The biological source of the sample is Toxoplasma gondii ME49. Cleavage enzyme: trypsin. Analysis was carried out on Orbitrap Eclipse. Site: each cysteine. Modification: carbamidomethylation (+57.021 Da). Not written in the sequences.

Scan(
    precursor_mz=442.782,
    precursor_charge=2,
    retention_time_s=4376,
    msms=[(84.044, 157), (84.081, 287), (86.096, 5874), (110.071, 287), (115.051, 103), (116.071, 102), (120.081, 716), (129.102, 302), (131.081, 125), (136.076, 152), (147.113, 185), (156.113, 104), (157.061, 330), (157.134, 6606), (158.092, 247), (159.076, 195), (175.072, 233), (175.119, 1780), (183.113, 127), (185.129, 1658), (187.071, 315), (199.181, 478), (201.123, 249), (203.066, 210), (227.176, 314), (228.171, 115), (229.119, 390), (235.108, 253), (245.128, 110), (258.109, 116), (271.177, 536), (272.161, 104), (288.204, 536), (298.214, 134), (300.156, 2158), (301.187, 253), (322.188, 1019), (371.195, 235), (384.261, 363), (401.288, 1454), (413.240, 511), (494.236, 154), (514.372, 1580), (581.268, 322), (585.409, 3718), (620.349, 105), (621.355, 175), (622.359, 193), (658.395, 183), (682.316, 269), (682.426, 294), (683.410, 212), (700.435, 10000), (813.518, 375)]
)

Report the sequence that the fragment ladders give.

A neutral mass of 883.549 Da follows from the precursor at m/z 442.782 with charge 2+.

y ladder (C-terminus first), start = water + proton (19.018):
y1 175.119: +156.101 = R
y2 288.204: +113.085 = L/I
y3 401.288: +113.084 = L/I
y4 514.372: +113.084 = L/I
y5 585.409: +71.037 = A
y6 700.435: +115.026 = D
y7 813.518: +113.083 = L/I
End of the y ladder to MH+: 71.04 = A

b series, read from the N-terminus, beginning at a proton (1.007):
b2 185.129: +184.122 = a gap, perhaps A + L/I
b3 300.156: +115.027 = D
b4 371.195: +71.039 = A

The spectrum matches ALDALLLR, whose calculated mass is 883.549 Da. Note that the steps do not separate L from I.

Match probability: 99%
Fragment assignments:
mz,ion
700.44,y6+
157.13,a2+
86.10,immonium L/I
585.41,y5+
300.16,b3+
175.12,y1+
185.13,b2+
514.37,y4+
401.29,y3+
288.20,y2+
271.18,y2-NH3+
413.24,internal LDAL
199.18,internal LL-CO
229.12,internal LD
813.52,y7+
384.26,y3-NH3+
187.07,internal DA
227.18,internal LL
682.43,y6-H2O+
201.12,internal LD-CO
158.09,y1-NH3+
371.20,b4+
683.41,y6-NH3+
159.08,internal DA-CO
298.21,internal ALL
272.16,a3+